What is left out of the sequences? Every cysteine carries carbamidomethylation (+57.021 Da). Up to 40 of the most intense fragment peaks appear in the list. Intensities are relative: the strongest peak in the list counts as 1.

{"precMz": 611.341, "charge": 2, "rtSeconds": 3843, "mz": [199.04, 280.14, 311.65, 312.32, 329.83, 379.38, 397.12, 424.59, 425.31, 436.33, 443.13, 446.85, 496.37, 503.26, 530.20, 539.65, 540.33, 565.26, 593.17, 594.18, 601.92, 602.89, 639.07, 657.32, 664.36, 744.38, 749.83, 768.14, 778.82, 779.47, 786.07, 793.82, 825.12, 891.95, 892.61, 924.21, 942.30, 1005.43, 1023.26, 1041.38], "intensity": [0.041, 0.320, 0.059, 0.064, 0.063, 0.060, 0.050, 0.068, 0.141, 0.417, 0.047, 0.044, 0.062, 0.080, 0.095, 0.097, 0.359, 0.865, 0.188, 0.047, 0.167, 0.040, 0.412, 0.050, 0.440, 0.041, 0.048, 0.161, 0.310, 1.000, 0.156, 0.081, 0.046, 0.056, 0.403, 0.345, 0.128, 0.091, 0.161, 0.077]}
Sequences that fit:
1) ESIIDVEGVVR[+6.0201]	99%
Modified residues: a heavy SILAC label on R11
Chemical formula: C46[13C]6H90N14O19
Monoisotopic mass: 1220.6708 Da
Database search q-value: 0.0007
Source protein: Aspartate--tRNA ligase, cytoplasmic (Dars1, Q922B2)
Species: Mus musculus
Measured neutral mass: 1220.667 Da
Order not fixed by the main ion series: E1-S2
Peak identities: 779.47 is y(7), 565.26 is y(5), 664.36 is y(6), 436.33 is y(4), 892.61 is y(8), 540.33 is b(5)-H2O, 280.14 is y(2), 768.14 is b(7)-H2O, 786.07 is b(7), 425.31 is b(4)-H2O, 942.30 is b(9), 530.20 is a(5), 1005.43 is y(9), 503.26 is y(9)^2, 1041.38 is b(10), 379.38 is y(3), 657.32 is b(6), 443.13 is b(4), 446.85 is y(8)^2, 199.04 is b(2)-H2O

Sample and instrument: Sample origin: Mus musculus. Sample details: strain: TtT/GF; material: cultured cells; silac mix: vehicle (light) and TGFβ (heavy); fraction: fraction 2. Digestion: trypsin. Instrument for these spectra: LTQ Orbitrap. MS2 resolution: low (0.5 m/z tolerance).